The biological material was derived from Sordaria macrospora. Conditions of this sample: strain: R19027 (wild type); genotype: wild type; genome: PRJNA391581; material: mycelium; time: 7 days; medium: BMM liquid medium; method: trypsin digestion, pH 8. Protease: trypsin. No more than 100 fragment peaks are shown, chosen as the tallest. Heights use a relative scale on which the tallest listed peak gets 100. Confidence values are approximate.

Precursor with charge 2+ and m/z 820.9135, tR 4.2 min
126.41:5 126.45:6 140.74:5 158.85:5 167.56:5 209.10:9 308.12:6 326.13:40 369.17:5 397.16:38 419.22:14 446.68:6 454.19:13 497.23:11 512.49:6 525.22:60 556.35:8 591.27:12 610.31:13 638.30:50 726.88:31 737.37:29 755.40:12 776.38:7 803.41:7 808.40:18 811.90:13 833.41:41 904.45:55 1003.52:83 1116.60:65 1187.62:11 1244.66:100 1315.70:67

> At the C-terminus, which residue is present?
It is lysine (K).

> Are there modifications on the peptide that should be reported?
No, none to report.

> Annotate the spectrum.
y4 = 419.22 | y6 = 591.27 | y8 = 776.38 | y9 = 833.41 | y10 = 904.45 | y11 = 1003.52 | y12 = 1116.60 | y13 = 1187.62 | y14 = 1244.66 | y15 = 1315.70 | y16(2+) = 726.88 | y17(2+) = 755.40 | b3 = 326.13 | b4 = 397.16 | b5 = 454.19 | b6 = 525.22 | b7 = 638.30 | b8 = 737.37 | b9 = 808.40 | b3-H2O = 308.12 | a4 = 369.17 | a6 = 497.23 | a7 = 610.31 | prec-H2O(2+) = 811.90 | internal-HA = 209.10

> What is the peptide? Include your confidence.
MGHAGAIVAGGKGDANSK
Estimated confidence: near certain